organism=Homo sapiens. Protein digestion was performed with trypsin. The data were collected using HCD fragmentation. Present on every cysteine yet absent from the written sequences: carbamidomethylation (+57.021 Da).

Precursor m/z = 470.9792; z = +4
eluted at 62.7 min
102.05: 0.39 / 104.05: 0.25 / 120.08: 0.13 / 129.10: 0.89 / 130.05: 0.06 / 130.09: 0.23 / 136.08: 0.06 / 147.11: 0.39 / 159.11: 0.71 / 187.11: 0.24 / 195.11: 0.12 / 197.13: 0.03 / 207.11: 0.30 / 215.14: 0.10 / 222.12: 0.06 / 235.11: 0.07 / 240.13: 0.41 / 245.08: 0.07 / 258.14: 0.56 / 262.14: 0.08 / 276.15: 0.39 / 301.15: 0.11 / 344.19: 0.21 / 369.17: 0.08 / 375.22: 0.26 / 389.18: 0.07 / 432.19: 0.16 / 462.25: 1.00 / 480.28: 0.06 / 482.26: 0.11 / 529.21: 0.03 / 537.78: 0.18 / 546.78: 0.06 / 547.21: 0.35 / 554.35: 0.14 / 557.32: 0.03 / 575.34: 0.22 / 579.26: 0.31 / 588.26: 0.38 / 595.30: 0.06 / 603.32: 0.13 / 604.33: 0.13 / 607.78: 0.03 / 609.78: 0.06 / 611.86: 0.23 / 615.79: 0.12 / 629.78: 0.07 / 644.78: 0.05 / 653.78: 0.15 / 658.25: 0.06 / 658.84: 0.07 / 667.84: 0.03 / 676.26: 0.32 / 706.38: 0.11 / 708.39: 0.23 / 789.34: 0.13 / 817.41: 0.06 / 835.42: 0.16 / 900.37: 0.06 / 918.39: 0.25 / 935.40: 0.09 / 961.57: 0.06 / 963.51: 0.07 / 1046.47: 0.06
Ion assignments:
147.11 y1
276.15 y2
375.22 y3
462.25 y4
575.34 y5
706.38 y6
835.42 y7
963.51 y8
482.26 y8^2
546.78 y9^2
603.32 y10^2
667.84 y11^2
301.15 b3
432.19 b4
547.21 b5
676.26 b6
789.34 b7
918.39 b8
1046.47 b9
588.26 b10^2
653.78 b11^2
129.10 y1-H2O
130.09 y1-NH3
258.14 y2-H2O
557.32 y5-H2O
817.41 y7-H2O
537.78 y9-H2O^2
658.84 y11-H2O^2
529.21 b5-H2O
658.25 b6-H2O
900.37 b8-H2O
579.26 b10-H2O^2
644.78 b11-H2O^2
159.11 internal-SV-CO
187.11 internal-SV
245.08 internal-DE
389.18 internal-KEM
102.05 immonium E
104.05 immonium M
Assignment: KGDMDELEKEMLSVEK - 99%
Mods: none | Error: -1.6 ppm | Share of listed intensity explained: 75% | Cleavages seen: 13 of 15 | Organism: Homo sapiens | Neutral mass: 1879.888 Da